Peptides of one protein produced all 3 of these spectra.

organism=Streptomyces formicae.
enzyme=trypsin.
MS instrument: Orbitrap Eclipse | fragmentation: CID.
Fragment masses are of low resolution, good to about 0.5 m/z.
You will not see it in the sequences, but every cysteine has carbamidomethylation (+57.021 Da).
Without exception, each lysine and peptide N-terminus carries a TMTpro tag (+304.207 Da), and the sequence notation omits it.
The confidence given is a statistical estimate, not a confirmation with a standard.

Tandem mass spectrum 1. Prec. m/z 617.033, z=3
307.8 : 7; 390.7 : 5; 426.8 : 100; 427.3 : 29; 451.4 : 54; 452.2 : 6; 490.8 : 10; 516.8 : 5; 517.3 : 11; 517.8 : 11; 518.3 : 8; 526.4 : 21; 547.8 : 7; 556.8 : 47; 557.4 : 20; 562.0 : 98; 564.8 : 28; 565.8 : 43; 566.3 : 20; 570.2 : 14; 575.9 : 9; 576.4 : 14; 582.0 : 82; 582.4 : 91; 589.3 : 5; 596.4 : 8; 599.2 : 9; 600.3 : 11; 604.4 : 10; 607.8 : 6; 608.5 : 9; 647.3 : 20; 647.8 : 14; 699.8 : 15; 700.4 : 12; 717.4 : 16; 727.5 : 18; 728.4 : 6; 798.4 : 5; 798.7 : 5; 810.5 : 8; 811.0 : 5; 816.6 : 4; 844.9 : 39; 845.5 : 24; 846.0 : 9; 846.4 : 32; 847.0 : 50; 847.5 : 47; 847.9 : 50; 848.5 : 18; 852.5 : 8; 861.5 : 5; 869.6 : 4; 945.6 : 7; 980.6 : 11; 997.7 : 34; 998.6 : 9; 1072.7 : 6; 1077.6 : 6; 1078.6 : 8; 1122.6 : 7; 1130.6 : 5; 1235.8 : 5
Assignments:
451.4 → y1 +K
307.8 → y2++ +Y
727.5 → y3 +L
798.4 → y4 +A
869.6 → y5 +A
997.7 → y6 +Q
556.8 → y7++ +D
852.5 → b4
426.8 → b4++
980.6 → b5 +Q
490.8 → b5++
526.4 → b6++ +A
1122.6 → b7 +A
562.0 → b7++
1235.8 → b8 +L
699.8 → b9++ +Y
547.8 → y7-H2O++
604.4 → y8-H2O++
517.3 → b6-H2O++
596.4 → a2 or y2-H2O
452.2 → y1 iso1
728.4 → y3 iso1
998.6 → y6 iso1
Putative IDs:
- RYIDQAALYK - almost certain, 99%

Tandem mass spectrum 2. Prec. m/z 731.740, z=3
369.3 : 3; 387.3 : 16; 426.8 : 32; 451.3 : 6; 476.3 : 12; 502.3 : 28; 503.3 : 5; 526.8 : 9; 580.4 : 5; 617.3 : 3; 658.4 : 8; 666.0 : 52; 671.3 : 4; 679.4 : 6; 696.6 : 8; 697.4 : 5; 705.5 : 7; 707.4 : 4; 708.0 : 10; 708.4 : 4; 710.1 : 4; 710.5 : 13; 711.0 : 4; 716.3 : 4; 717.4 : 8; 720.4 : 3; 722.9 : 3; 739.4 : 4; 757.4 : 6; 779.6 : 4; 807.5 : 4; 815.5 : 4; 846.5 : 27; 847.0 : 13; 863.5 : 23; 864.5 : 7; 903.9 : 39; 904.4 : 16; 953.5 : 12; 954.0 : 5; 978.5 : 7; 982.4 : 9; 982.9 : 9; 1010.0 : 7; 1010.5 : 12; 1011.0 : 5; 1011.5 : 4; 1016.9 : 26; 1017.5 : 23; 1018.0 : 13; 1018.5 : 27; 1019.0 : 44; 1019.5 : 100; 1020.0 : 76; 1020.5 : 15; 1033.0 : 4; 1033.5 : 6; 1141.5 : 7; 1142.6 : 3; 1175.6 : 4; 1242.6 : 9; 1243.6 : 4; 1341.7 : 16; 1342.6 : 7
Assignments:
387.3 → y3 +VIR
502.3 → y4 +D
617.3 → y5 +D
716.3 → y6 +V
863.5 → y7 +F
978.5 → y8 +D
1141.5 → y9 +Y
1242.6 → y10 +T
1341.7 → y11 +V
671.3 → y11++
426.8 → b2++ +KD
476.3 → b3++ +V
526.8 → b4++ +T
666.0 → b6++ +YD
739.4 → b7++ +F
903.9 → b10++ +VDD
953.5 → b11++ +V
1010.5 → b12++ +I
846.5 → b9++ or y7-NH3
503.3 → y4 iso1
864.5 → y7 iso1
1142.6 → y9 iso1
1243.6 → y10 iso1
1342.6 → y11 iso1
Putative IDs:
- KDVTYDFVDDVIR - almost certain, 99%

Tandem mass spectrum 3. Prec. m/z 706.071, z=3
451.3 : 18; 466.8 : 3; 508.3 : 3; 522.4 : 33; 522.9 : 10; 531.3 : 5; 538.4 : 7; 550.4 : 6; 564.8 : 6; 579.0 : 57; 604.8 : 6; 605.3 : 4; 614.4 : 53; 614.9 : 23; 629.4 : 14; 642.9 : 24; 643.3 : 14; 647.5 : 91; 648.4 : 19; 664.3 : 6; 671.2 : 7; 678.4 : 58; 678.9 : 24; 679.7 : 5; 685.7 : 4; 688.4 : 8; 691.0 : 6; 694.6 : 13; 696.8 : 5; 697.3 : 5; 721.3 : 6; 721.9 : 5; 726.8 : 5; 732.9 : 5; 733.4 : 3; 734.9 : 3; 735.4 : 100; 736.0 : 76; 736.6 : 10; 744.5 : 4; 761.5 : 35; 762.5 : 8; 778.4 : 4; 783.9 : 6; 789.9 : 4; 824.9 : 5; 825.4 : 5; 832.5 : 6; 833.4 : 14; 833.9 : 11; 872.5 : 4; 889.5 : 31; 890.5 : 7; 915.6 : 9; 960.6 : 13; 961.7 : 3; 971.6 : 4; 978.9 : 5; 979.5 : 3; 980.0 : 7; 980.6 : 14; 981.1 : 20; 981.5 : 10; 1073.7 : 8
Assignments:
451.3 → y1 +K
550.4 → y2 +V
647.5 → y3 +P
761.5 → y4 +N
832.5 → y5 +A
889.5 → y6 +G
960.6 → y7 +A
1073.7 → y8 +L
778.4 → b4
915.6 → b5 +H
522.4 → b6++ +Q
579.0 → b7++ +L
614.4 → b8++ +A
642.9 → b9++ +G
678.4 → b10++ +A
735.4 → b11++ +N
833.4 → b13++ +PV
629.4 → y3-H2O
744.5 → y4-NH3
872.5 → y6-NH3
648.4 → y3 iso1
762.5 → y4 iso1
890.5 → y6 iso1
961.7 → y7 iso1
Putative IDs:
- VMGWHQLAGANPVK - almost certain, 99%

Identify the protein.
beta-N-acetylhexosaminidase (KY5_2925c, A0A291Q8Z3).

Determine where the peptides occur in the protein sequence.
RYIDQAALYK (201-210), KDVTYDFVDDVIR (314-326), VMGWHQLAGANPVK (370-383).

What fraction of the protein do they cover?
37 of 537 residues; coverage 7%.